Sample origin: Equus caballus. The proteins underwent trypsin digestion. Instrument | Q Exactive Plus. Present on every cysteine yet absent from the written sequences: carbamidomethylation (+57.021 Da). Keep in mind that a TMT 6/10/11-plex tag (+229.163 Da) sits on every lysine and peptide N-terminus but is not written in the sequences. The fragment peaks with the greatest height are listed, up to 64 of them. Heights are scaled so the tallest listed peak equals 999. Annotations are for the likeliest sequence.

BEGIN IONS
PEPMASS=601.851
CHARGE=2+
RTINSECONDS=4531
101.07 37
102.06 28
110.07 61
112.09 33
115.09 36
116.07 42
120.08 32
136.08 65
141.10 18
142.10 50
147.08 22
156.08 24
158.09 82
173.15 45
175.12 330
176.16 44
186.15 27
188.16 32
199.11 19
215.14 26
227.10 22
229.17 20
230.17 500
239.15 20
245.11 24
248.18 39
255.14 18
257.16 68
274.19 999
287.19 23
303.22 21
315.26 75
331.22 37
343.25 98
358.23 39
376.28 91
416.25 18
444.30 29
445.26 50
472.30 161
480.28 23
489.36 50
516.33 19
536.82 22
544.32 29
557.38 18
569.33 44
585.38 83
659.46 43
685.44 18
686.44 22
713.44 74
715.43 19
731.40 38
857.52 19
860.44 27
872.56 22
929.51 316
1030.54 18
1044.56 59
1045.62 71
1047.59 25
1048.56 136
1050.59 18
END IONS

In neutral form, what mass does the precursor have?
1201.687 Da; that is (m/z − 1.00728) times 2.

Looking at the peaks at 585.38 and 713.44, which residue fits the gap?
Spacing 128.06 -> glutamine (Q), residue mass 128.06.

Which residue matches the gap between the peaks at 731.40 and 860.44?
The observed gap, 129.04, agrees with the residue mass of glutamate (E), 129.04.

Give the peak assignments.
175.12 = y(1) +R | 274.19 = y(2) +V | 731.40 = y(6) | 860.44 = y(7) +E | 343.25 = b(1) +L | 472.30 = b(2) +E | 585.38 = b(3) +L | 713.44 = b(4) +Q | 929.51 = b(6) +TD | 158.09 = y(1)-NH3 | 257.16 = y(2)-NH3 | 315.26 = a(1) | 444.30 = a(2) | 557.38 = a(3) | 685.44 = a(4) | 101.07 = immonium Q | 102.06 = immonium E | 112.09 = immonium R-NH3 | 230.17 = cleaved tag

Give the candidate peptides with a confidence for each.
LELQTDVR (98%)

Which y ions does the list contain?
y1, y2, y6 and y7.

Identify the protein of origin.
BPI fold containing family A member 2 (BPIFA2, F7DU87), residues 150 to 157 (shared; other genes: 1).

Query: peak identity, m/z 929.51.
Identity of m/z 929.51: b(6) - the first 6 residues (LELQTD), charge 1+.